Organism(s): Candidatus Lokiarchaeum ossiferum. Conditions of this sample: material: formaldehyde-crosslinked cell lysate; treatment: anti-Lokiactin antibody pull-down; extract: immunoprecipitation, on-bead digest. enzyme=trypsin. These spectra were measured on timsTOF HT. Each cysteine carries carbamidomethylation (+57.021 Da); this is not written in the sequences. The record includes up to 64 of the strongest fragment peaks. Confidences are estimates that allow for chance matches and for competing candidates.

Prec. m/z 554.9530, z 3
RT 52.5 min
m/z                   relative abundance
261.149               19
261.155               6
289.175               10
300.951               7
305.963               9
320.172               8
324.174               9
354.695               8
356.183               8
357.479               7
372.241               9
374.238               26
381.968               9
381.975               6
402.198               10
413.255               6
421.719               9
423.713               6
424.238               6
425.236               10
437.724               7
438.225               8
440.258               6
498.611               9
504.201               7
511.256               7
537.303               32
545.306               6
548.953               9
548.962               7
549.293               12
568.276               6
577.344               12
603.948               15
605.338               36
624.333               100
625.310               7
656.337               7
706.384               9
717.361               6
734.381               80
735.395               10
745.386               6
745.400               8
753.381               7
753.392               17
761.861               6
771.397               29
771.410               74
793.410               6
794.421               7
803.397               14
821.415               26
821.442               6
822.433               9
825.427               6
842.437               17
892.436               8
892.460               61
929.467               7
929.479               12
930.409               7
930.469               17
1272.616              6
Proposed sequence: TRLSFESAFSYLGGK [99%]
Molecular formula: C76H115N19O23; Theoretical neutral mass: 1661.8413 Da; Share of listed intensity explained: 57%; Protein match: Aspartate carbamoyltransferase (pyrB, A0ABY6HQW9); Location: 69-83; Species: Candidatus Lokiarchaeum; Measured neutral mass: 1661.837 Da
Ions assigned:
y3+ 261.16
y4+ 374.24
y8++ 421.72
b8-H2O++ 437.72
b8-H2O++ isotope 438.23
b4-H2O+ 440.26
b9-H2O++ 511.26
y5+ 537.30
precursor-H2O+++ 548.95
precursor-H2O+++ isotope 549.29
a5+ 577.34
b5+ 605.34
y6+ 624.33
a6+ 706.38
b6-NH3+ 717.36
b6+ 734.38
y7-H2O+ 753.39
y7+ 771.40
b7-H2O+ 803.40
b7+ 821.42
y8+ 842.44
b8+ 892.46
y9+ 929.47